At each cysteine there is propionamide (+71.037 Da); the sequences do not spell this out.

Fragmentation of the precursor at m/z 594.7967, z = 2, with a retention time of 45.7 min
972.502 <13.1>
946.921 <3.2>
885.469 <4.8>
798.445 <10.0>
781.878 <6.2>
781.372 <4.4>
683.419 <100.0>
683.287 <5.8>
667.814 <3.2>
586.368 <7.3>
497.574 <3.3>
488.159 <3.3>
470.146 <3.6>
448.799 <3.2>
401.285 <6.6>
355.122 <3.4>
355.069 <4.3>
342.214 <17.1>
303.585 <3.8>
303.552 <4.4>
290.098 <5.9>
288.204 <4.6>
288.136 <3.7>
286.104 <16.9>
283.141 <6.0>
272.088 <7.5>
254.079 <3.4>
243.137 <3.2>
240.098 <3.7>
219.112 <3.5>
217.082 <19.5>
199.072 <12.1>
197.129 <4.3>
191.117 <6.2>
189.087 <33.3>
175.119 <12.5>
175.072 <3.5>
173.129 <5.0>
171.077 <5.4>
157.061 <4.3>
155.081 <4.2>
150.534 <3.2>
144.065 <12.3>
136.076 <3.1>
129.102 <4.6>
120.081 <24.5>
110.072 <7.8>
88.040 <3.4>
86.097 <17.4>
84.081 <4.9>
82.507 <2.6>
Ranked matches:
1. DTSSDPGQLLR - firm, 99%
Mods: none
Precursor mass error: +0.5 ppm
Species: Bos taurus
Observed mass: 1187.579 Da
Peak identities:
972.502 <13.1> y9
946.921 <3.2> n/a
885.469 <4.8> y8
798.445 <10.0> y7
781.878 <6.2> n/a
781.372 <4.4> n/a
683.419 <100.0> y6
683.287 <5.8> n/a
667.814 <3.2> n/a
586.368 <7.3> y5
497.574 <3.3> n/a
488.159 <3.3> b5-H2O
470.146 <3.6> n/a
448.799 <3.2> n/a
401.285 <6.6> y3
355.122 <3.4> n/a
355.069 <4.3> n/a
342.214 <17.1> y6++
303.585 <3.8> n/a
303.552 <4.4> n/a
290.098 <5.9> int(SSD)
288.204 <4.6> y2
288.136 <3.7> n/a
286.104 <16.9> b3-H2O
283.141 <6.0> int(PGQ)
272.088 <7.5> int(SSD-H2O)
254.079 <3.4> n/a
243.137 <3.2> n/a
240.098 <3.7> n/a
219.112 <3.5> n/a
217.082 <19.5> b2
199.072 <12.1> b2-H2O
197.129 <4.3> n/a
191.117 <6.2> n/a
189.087 <33.3> a2
175.119 <12.5> y1
175.072 <3.5> int(SS)
173.129 <5.0> n/a
171.077 <5.4> n/a
157.061 <4.3> int(SS-H2O)
155.081 <4.2> int(PG)
150.534 <3.2> n/a
144.065 <12.3> n/a
136.076 <3.1> n/a
129.102 <4.6> n/a
120.081 <24.5> n/a
110.072 <7.8> n/a
88.040 <3.4> a1
86.097 <17.4> imm. L/I
84.081 <4.9> n/a
82.507 <2.6> n/a

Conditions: organism=Bos taurus. Cleaved with trypsin. The instrument was Q Exactive HF.